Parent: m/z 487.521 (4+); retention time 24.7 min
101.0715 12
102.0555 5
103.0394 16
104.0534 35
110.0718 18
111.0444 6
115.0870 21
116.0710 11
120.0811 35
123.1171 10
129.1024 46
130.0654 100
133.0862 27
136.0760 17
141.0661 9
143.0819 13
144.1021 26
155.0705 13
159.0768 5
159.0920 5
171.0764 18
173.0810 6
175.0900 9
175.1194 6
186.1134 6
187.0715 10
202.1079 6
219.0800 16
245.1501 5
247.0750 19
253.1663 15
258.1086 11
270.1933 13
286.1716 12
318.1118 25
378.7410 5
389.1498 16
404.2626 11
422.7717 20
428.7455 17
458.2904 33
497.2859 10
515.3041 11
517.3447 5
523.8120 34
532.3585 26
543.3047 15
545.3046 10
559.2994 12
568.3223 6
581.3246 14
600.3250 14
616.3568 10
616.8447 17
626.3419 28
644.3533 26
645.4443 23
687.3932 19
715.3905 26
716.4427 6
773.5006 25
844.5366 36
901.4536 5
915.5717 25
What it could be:
  LRSWTAADMAAQITKRK 99%
Modified residues: none
Explained intensity: 51%
Neutral mass: 1946.055 Da
Order not shown by the fragments: L1-R2, S3-W4, T14-K17
Fragment ions: 129.1024 y1-H2O, 844.5366 y7, 104.0534 M immonium, 523.8120 y9++, 458.2904 y8++, 626.3419 b5-H2O, 715.3905 b6, 644.3533 b5, 532.3585 y4, 318.1118 int ADM, 915.5717 y8, 773.5006 y6, 645.4443 y5, 422.7717 y7++, 687.3932 a6, 616.8447 y11++, 389.1498 int AADM, 253.1663 b2-NH3, 543.3047 b4, 581.3246 y10++, 270.1933 b2, 101.0715 Q immonium, 258.1086 int AAD, 616.3568 a5, 378.7410 y6-NH3++, 159.0920 W immonium, 901.4536 b8

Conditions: The sample was sourced from Homo sapiens. The sample: strain: EBV-transformed B-lymphoblastoid cell line; material: cells; medium: RPMI with 10% fetal calf serum; extract: HLA-DQ bound peptides, anti-DQ affinity purification and acid elution; method: nano-LC C18, Q Exactive data-dependent acquisition, positive mode. The spectra were recorded with HCD fragmentation.